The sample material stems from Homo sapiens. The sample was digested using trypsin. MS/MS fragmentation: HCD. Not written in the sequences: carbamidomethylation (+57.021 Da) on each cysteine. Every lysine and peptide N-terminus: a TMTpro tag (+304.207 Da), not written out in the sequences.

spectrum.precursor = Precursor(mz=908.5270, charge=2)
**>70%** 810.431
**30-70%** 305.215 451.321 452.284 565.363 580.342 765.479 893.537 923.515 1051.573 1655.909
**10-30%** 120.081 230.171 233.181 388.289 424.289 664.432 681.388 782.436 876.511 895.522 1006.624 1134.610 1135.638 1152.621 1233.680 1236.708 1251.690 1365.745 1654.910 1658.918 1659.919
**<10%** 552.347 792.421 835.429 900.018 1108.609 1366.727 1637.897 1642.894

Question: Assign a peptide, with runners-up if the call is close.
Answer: FQTEIQTVNK
Conf.: 0.99

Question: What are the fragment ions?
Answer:
451.321,y1
565.363,y2
664.432,y3
765.479,y4
893.537,y5
1006.624,y6
1236.708,y8
452.284,b1
580.342,b2
681.388,b3
810.431,b4
923.515,b5
1051.573,b6
1152.621,b7
1251.690,b8
1365.745,b9
876.511,y5-NH3
792.421,b4-H2O
1134.610,b7-H2O
1233.680,b8-H2O
424.289,a1
552.347,a2
782.436,a4
895.522,a5
900.018,parent-NH3^2+
120.081,Imm-F
305.215,cleaved tag

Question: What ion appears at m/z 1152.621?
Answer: The identity of the m/z 1152.621 peak is b7: the first 7 residues (FQTEIQT), charge 1+.

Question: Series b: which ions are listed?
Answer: b1, b2, b3, b4, b5, b6, b7, b8 and b9.

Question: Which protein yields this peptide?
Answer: Aspartate--tRNA ligase, cytoplasmic (DARS1, P14868), residues 321 to 330.

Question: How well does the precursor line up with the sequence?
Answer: The computed m/z is 908.5266; the error is therefore +0.4 ppm.